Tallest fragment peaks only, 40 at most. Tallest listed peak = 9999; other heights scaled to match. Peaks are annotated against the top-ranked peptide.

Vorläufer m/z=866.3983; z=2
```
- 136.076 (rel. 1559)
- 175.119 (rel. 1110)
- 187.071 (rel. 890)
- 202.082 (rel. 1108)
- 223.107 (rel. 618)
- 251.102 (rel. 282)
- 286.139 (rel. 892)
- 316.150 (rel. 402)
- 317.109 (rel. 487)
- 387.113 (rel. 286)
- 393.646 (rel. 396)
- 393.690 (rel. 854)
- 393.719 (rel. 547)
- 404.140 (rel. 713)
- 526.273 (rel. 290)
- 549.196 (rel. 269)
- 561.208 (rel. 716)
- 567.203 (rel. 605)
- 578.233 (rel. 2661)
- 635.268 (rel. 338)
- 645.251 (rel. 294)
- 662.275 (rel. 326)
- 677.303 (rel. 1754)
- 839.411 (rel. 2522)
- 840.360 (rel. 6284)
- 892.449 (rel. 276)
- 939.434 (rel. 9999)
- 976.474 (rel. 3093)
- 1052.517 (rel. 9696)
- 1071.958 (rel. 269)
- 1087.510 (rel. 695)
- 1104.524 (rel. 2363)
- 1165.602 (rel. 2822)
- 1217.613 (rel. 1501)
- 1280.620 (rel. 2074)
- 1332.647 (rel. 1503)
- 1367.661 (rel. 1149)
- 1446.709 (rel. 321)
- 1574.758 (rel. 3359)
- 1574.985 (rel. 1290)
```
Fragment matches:
| m/z | ion |
|---|---|
| 136.076 | imm Y |
| 175.119 | y(1) |
| 202.082 | SN internal |
| 223.107 | a(2) |
| 251.102 | b(2) |
| 316.150 | SDI internal |
| 317.109 | NSD internal |
| 404.140 | SNSD internal |
| 549.196 | b(5)-H2O |
| 561.208 | y(5)-NH3 |
| 567.203 | b(5) |
| 578.233 | y(5) |
| 662.275 | b(6)-H2O |
| 677.303 | y(6) |
| 840.360 | y(7) |
| 939.434 | y(8) |
| 1052.517 | y(9) |
| 1165.602 | y(10) |
| 1280.620 | y(11) |
| 1367.661 | y(12) |
What it could be: {"YSNSDIIVYVGC[Carbamidomethyl]GER": "99%"}
Theoretical neutral mass: 1730.7934 Da; Share of listed intensity explained: 67%; Source protein: H(+)-transporting two-sector ATPase (A0A3Q0KP48); Observed mass: 1730.782 Da; Stretches of unproven order: Y1-S2, G11-E14
Probably co-isolated: GEVLDLQHGQQFFGR, charge 2, m/z 865.93; its peaks: b(2) 187.071, b(3) 286.139, y(4) 526.273, y(7) 839.411, b(8) 892.449, y(8) 976.474, y(9) 1104.524, y(10) 1217.613, y(11) 1332.647

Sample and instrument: organism=Schistosoma mansoni. Proteins were cut into peptides with trypsin. Instrument for these spectra: Q Exactive HF.